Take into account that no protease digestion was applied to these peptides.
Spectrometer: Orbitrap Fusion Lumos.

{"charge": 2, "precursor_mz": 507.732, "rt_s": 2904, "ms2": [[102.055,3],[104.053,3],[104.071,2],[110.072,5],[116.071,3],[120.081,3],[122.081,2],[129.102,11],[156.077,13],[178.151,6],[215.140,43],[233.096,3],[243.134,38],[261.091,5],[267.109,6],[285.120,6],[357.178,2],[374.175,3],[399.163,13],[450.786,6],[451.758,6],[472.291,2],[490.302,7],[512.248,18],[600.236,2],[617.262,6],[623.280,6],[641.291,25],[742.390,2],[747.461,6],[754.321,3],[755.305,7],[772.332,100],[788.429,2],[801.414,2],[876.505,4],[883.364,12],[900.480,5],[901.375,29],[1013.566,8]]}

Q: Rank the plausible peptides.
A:
#1 LEMELNEH, probability 0.99

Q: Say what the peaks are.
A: 772.332 y6 | 215.140 a2 | 243.134 b2 | 901.375 y7 | 641.291 y5 | 512.248 y4 | 156.077 y1 | 399.163 y3 | 883.364 y7-H2O | 755.305 y6-NH3 | 267.109 y2-H2O | 285.120 y2 | 623.280 y5-H2O | 110.072 imm(H) | 261.091 int(EM) | 104.053 imm(M) | 233.096 int(EM-CO) | 374.175 b3 | 754.321 y6-H2O | 102.055 imm(E) | 357.178 int(ELN)

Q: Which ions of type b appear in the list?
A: b2 and b3.